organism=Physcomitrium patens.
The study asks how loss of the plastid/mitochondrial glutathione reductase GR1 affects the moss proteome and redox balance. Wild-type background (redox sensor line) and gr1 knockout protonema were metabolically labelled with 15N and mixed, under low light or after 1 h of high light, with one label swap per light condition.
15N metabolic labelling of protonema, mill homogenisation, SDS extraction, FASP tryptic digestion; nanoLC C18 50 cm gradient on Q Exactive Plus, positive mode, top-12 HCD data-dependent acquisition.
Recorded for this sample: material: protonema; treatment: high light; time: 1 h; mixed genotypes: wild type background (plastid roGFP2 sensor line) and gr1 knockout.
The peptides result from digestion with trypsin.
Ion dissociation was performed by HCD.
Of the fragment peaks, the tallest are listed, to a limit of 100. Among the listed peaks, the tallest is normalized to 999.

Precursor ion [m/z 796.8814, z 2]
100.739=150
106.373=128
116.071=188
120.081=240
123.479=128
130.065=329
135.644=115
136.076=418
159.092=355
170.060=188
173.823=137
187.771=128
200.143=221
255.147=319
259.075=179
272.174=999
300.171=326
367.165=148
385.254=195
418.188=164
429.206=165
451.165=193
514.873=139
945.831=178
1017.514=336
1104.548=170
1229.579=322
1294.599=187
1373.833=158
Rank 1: WLEM[+15.9949]GYPWEIPR
P(correct): 0.90
PTMs: oxidation on M4 | Elemental formula: C76H105N17O19S | Monoisotopic mass: 1591.7493 Da | Error: -0.7 ppm | Share of listed intensity explained: 45% | Bond coverage: 5 of 11 | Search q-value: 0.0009 | Observed mass: 1591.748 Da
Peak identities: 272.174 = y(2)+, 385.254 = y(3)+, 1017.514 = y(8)+, 300.171 = b(2)+, 429.206 = b(3)+, 255.147 = y(2)-NH3+, 136.076 = imm(Y), 159.092 = imm(W)